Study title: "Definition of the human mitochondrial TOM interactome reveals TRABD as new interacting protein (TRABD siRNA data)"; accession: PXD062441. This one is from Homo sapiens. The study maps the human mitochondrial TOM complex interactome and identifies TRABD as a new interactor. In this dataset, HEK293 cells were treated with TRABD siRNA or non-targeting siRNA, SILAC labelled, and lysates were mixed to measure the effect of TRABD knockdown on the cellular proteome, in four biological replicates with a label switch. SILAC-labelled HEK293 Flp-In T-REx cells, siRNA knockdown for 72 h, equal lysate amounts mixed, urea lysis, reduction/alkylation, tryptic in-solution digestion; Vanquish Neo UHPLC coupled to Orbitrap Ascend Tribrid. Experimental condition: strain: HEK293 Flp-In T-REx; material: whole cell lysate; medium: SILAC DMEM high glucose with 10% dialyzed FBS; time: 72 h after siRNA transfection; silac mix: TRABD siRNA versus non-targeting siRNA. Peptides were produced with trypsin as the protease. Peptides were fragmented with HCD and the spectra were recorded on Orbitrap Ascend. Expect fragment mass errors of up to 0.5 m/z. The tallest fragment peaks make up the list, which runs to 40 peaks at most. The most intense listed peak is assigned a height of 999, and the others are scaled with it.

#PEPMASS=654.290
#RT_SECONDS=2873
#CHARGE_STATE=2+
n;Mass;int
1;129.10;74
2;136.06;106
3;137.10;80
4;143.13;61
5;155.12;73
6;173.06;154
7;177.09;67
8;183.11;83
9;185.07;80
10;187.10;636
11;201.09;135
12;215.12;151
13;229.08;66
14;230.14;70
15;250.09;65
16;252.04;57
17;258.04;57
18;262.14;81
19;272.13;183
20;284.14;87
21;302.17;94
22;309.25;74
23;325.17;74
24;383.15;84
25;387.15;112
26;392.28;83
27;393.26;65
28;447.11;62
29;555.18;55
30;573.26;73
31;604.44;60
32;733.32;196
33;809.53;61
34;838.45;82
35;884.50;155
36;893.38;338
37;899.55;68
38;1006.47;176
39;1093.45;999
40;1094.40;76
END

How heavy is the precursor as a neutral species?
From (m/z − 1.00728) × 2 we get 1306.565 Da.

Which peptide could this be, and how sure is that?
TISLC[Carbamidomethyl]C[Carbamidomethyl]WDSR[Label:13C(6)15N(4)] (very strong, 99%)

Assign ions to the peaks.
185.07 is y1+; 187.10 is a2+; 215.12 is b2+; 272.13 is y2+; 284.14 is b3-H2O+; 302.17 is b3+; 387.15 is y3+; 447.11 is y6++; 555.18 is y4-H2O+; 573.26 is y4+; 733.32 is y5+; 893.38 is y6+; 1006.47 is y7+; 1093.45 is y8+; 1094.40 is y8+ 13C

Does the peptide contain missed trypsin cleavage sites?
Missed cleavages: none.